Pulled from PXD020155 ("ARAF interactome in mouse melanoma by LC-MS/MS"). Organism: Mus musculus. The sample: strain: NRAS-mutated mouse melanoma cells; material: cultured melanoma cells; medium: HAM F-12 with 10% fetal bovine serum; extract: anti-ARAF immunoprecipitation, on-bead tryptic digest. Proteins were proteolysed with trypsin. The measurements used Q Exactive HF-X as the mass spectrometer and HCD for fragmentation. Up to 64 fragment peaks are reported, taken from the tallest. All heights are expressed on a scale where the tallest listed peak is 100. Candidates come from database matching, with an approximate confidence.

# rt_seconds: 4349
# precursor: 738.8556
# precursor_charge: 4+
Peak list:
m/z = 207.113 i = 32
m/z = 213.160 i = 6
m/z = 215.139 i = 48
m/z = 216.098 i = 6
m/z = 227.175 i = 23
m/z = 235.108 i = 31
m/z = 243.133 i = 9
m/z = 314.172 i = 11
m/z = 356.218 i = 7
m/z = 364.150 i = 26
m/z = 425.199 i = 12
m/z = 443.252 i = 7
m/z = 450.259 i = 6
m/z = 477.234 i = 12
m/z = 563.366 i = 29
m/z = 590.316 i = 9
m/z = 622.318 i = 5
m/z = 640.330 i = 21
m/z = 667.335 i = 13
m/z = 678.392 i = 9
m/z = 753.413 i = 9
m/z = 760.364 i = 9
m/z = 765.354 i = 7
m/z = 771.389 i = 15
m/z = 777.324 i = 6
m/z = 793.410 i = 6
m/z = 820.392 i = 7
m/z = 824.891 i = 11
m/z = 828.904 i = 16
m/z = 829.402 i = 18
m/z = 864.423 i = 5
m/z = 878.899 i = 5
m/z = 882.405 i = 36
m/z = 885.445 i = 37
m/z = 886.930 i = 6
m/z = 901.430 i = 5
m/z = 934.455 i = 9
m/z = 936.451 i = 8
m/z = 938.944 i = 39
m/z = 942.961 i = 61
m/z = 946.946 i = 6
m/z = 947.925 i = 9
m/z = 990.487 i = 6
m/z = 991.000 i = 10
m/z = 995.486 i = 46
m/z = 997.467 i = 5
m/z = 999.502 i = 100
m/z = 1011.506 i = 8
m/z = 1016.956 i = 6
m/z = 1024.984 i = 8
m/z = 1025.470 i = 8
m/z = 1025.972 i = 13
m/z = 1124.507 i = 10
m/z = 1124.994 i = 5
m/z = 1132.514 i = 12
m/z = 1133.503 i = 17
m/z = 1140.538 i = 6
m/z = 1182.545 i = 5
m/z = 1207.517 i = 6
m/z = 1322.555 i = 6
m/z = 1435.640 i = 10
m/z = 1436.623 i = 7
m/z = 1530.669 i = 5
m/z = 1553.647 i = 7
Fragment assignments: 425.199 y3; 640.330 y5; 753.413 y6; 1011.506 y8; 1140.538 y9; 1024.984 y17++; 1132.514 y19++; 235.108 b2; 364.150 b3; 477.234 b4; 590.316 b5; 622.318 y5-H2O; 1436.623 y11-H2O; 207.113 a2; 314.172 internal AEL; 356.218 internal ELL
Leading candidate: YAELLVSQGVVNQPEYEEEISKYDK + a sodium ion in place of a proton (+21.982 Da) (site open)
Confidence in the match: 0.90
Lower-ranked matches: none in contention
Protein's organism: Mus musculus
Precursor neutral mass: 2951.393 Da